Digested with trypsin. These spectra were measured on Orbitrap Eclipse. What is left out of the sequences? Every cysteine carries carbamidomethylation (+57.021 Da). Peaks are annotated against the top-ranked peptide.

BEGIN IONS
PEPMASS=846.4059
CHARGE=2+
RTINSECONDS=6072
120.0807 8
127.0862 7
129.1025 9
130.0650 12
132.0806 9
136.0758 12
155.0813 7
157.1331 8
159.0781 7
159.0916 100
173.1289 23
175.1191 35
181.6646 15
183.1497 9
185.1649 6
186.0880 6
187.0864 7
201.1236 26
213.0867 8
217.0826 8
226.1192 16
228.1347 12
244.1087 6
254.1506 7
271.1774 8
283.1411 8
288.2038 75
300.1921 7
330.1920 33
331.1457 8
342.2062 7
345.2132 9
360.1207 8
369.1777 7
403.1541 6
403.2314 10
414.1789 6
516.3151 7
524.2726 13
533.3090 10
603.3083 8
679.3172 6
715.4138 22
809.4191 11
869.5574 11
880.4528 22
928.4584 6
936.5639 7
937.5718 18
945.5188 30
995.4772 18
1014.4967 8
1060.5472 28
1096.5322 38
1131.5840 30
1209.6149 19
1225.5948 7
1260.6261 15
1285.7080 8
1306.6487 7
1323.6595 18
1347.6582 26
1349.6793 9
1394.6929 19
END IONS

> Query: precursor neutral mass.
Take the m/z, subtract 1.00728, multiply what remains by 2, and you get 1690.797 Da.

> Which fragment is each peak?
175.1191 y(1) +R
288.2038 y(2) +L
403.2314 y(3) +D
516.3151 y(4) +I
715.4138 y(6) +AQ
945.5188 y(8) +VM
1060.5472 y(9) +D
1131.5840 y(10) +A
1260.6261 y(11) +E
1347.6582 y(12) +S
159.0781 b(2) +TG
271.1774 y(2)-NH3
414.1789 b(4)-H2O
217.0826 internal-SE
244.1087 internal-GW
331.1457 internal-MAQ
159.0916 imm W

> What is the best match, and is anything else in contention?
TGWSEADVMAQIDLR
Match confidence: 0.99

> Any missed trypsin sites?
Count: 0.

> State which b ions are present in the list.
b2.

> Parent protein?
Adenosine kinase (adoK, P9WID5), residues 206 to 220.